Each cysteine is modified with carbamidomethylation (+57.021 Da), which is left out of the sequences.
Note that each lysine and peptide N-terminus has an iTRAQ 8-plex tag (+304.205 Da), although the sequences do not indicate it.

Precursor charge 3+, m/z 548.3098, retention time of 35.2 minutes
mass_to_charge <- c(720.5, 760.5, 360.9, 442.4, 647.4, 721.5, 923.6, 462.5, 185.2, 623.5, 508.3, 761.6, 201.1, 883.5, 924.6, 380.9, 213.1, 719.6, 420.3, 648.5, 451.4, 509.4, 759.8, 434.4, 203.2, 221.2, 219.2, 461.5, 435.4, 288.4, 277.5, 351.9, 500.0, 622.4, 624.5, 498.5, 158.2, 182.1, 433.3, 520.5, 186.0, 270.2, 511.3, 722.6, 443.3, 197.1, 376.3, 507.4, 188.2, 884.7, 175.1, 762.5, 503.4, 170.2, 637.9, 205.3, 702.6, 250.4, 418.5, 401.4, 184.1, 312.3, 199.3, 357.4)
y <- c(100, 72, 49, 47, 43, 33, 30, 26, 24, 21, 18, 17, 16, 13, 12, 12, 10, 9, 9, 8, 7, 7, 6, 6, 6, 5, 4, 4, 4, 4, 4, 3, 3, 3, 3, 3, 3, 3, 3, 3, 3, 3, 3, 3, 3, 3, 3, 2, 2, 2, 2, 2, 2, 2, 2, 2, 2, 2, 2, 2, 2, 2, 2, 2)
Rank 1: DQVIYPDGK - very strong
Chemical formula: C60[13C]14H119N17[15N]2O22; Calculated monoisotopic mass: 1641.9187 Da; Mass error: -6.8 ppm; Matched intensity: 75%; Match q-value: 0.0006; Source protein: ATP-binding cassette sub-family D member 3 (Abcd3, P16970); Measured neutral mass: 1641.908 Da; Order taken from the database: Q2-V3
Assigned peaks: y1 (451.4) | y2 (508.3) | y3 (623.5) | y3++ (312.3) | y4 (720.5) | y4++ (360.9) | y5 (883.5) | y5++ (442.4) | b1 (420.3) | b3 (647.4) | b4 (760.5) | b4++ (380.9) | b5 (923.6) | b5++ (462.5) | a2 (520.5) | y2 iso1 (509.4) | y3 iso1 (624.5) | b3 iso1 (648.5) | y4 iso1 (721.5) | b4 iso1 (761.6) | b5 iso1 (924.6)

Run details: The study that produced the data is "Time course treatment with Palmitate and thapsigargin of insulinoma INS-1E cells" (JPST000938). Organism of origin: Rattus rattus. Cleavage enzyme: trypsin. Acquisition details: instrument LTQ Orbitrap Velos, fragmentation CID. Fragments were measured at unit resolution, so match them within 0.5 m/z.